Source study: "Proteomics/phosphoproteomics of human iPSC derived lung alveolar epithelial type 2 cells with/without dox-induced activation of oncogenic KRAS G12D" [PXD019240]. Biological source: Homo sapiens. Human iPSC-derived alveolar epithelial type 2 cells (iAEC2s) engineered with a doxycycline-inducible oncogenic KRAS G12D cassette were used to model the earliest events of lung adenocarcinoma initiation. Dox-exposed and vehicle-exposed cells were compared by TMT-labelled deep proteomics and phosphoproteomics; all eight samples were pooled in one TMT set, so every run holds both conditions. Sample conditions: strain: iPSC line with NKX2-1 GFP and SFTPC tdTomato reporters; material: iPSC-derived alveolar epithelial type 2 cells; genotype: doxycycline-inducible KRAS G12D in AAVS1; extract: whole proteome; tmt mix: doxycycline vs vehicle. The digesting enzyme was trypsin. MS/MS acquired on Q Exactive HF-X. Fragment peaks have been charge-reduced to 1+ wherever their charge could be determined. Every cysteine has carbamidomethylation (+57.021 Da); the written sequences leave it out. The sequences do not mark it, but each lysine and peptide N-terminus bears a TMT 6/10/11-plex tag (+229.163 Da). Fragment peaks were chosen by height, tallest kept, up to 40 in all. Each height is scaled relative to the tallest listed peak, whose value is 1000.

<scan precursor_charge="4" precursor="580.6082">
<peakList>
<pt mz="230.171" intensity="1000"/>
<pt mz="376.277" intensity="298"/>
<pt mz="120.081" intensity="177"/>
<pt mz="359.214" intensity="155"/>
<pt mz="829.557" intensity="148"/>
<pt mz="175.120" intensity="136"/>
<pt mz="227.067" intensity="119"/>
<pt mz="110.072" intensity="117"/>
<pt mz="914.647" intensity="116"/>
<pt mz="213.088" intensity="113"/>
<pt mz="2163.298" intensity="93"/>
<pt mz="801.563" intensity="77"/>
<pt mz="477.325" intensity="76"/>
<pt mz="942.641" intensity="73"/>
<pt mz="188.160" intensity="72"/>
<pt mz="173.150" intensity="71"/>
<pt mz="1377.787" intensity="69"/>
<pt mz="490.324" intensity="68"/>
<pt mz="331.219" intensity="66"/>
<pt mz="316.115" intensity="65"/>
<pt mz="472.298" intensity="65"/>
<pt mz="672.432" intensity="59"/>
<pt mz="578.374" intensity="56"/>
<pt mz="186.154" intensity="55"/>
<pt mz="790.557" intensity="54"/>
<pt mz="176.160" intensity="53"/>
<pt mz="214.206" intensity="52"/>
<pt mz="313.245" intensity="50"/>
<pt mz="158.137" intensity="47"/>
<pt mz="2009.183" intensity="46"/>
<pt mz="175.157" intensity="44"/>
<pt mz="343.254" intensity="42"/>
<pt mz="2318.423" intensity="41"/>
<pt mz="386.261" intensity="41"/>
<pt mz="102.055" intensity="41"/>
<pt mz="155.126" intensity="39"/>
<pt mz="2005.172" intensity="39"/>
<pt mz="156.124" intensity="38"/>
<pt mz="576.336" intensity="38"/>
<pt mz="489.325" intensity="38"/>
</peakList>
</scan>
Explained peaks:
mz,ion
376.28,y1
790.56,y3
1377.79,y8
359.21,b1
472.30,b2
829.56,b3
942.64,b4
331.22,a1
801.56,a3
914.65,a4
102.06,imm E
230.17,intact tag
Proposed peptides:
#1 EIKLPTEMEGKK: 99%
Modifications: only the fixed ones | Elemental formula: C93[13C]16H187N19[15N]4O28S | Share of listed intensity explained: 53% | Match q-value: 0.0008 | From protein: Probable tRNA(His) guanylyltransferase (THG1L, Q9NWX6) | Residues: 253-264